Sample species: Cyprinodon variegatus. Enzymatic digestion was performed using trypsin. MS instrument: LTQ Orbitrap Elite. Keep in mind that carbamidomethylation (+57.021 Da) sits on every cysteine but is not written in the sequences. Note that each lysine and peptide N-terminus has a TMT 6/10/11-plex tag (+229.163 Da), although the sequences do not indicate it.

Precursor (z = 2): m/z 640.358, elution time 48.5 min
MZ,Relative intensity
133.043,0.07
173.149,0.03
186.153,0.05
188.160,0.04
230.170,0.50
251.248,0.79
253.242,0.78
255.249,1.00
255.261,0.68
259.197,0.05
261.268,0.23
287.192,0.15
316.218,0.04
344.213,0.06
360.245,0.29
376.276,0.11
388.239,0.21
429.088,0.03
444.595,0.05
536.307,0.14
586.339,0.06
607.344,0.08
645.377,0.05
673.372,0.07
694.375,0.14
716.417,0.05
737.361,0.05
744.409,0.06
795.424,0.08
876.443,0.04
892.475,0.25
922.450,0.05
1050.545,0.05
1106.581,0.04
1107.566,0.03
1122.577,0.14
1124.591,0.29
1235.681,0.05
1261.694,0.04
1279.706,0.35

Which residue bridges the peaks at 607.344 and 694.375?
They sit 87.031 apart, and that matches serine (S) (residue mass 87.032).

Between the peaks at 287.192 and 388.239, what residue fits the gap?
The gap amounts to 101.047; the matching residue is threonine (T) at residue mass 101.048.

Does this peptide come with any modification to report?
No modifications to list.

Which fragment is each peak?
376.28 → y1
536.31 → y2
607.34 → y3
694.38 → y4
795.42 → y5
892.48 → y6
287.19 → b1
388.24 → b2
586.34 → b4
673.37 → b5
744.41 → b6
259.20 → a1
360.25 → a2
645.38 → a5
716.42 → a6
1279.71 → parent
133.04 → immonium C(cam)
230.17 → cleaved tag

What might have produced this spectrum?
GTPTSACK
Conf.: secure

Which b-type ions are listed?
b1, b2, b4, b5 and b6.

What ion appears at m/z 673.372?
The peak at m/z 673.372 belongs to b5, i.e. the first 5 residues (GTPTS), charge 1+.